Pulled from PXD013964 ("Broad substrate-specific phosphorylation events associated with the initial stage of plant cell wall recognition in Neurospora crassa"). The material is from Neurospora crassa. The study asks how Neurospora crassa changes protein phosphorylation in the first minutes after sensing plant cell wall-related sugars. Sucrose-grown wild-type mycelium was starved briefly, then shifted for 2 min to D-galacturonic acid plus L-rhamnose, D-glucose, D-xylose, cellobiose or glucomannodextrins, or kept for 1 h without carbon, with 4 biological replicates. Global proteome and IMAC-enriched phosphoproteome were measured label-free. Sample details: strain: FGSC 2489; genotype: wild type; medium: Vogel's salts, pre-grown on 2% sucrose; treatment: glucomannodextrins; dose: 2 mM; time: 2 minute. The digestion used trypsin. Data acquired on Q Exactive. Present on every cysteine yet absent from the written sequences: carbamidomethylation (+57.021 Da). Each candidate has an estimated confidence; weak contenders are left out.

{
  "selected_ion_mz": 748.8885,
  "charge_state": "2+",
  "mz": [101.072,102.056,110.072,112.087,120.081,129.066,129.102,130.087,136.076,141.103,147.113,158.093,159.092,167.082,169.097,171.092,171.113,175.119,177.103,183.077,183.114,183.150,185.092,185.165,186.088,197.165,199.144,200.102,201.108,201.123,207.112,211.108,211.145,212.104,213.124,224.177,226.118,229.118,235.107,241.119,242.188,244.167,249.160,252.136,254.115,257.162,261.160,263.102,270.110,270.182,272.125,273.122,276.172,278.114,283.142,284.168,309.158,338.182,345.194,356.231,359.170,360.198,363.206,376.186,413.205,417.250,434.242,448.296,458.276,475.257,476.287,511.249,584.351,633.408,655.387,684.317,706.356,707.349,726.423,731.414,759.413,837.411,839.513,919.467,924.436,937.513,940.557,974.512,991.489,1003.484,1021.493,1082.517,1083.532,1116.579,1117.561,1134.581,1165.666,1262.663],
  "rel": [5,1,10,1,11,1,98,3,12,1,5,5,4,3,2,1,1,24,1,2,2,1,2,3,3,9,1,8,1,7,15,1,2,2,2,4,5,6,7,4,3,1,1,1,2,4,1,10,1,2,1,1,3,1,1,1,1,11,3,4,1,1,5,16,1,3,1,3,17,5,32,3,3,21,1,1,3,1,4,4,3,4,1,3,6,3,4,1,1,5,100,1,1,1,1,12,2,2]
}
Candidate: SFKLPSSPSVEYR
ID confidence: 99%
Modifications: none
Monoisotopic mass: 1495.7671 Da
Error: -3.1 ppm
Explained intensity: 51%
Bonds covered: 7 of 12
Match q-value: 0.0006
Source protein: Arginine biosynthesis bifunctional protein ArgJ, mitochondrial (B9K17.150, A7UWD5)
Position in protein: 210-222
Observed mass: 1495.762 Da
Order not fixed by the main ion series: S1-F2, S7-E11
Peak identities: 1021.493 is y9, 476.287 is b4, 175.119 is y1, 458.276 is b4-H2O, 207.112 is a2, 1134.581 is y10, 136.076 is Imm-Y, 338.182 is y2, 120.081 is Imm-F, 235.107 is b2, 201.123 is internal VE-CO, 924.436 is y8, 229.118 is internal VE, 1003.484 is y9-H2O, 158.093 is y1-NH3, 363.206 is b3, 837.411 is y7, 276.172 is internal FK, 345.194 is b3-H2O, 167.082 is internal PS-H2O, 242.188 is internal KL, 511.249 is y9++, 211.145 is internal LP, 185.092 is internal PS, 1262.663 is y11, 254.115 is internal PSS-H2O, 1116.579 is y10-H2O, 272.125 is internal PSS, 211.108 is internal VE-H2O, 1117.561 is y10-NH3, 112.087 is Imm-R-NH3, 413.205 is internal PSVE, 102.056 is Imm-E, 183.150 is internal LP-CO